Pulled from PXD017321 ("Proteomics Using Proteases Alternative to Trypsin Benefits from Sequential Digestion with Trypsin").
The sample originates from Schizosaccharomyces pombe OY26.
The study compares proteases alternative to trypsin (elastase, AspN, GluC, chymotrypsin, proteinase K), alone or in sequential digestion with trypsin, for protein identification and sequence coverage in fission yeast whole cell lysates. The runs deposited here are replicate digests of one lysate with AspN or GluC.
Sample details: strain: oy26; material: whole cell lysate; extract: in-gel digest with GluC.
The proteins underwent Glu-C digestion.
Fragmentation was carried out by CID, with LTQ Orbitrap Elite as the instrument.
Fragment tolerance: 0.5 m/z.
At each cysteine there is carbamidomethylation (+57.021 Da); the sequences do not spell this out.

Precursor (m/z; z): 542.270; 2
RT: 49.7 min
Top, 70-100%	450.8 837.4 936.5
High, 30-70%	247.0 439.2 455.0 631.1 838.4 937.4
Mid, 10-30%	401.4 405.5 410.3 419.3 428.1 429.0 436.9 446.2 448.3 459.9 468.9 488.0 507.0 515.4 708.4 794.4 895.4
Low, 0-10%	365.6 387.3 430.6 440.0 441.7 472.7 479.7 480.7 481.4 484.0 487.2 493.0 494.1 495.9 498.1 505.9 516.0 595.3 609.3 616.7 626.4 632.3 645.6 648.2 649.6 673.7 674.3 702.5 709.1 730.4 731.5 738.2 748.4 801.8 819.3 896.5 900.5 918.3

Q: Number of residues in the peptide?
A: Number of residues: 9.

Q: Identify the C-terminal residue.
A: Glutamate (E).

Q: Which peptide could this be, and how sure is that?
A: STTYREVVE
Estimated probability: 0.99

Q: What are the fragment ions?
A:
936.5  b_8
837.4  b_7
247.0  y_2
937.4  b_8 iso1
838.4  b_7 iso1
468.9  b_8²⁺
895.4  y_7
794.4  y_6
448.3  y_7²⁺
419.3  b_7²⁺
896.5  y_7 iso1
738.2  b_6
918.3  b_8-H2O
609.3  b_5
819.3  b_7-H2O

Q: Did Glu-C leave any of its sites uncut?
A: 1 altogether: after E6.

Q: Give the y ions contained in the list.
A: y2, y6 and y7.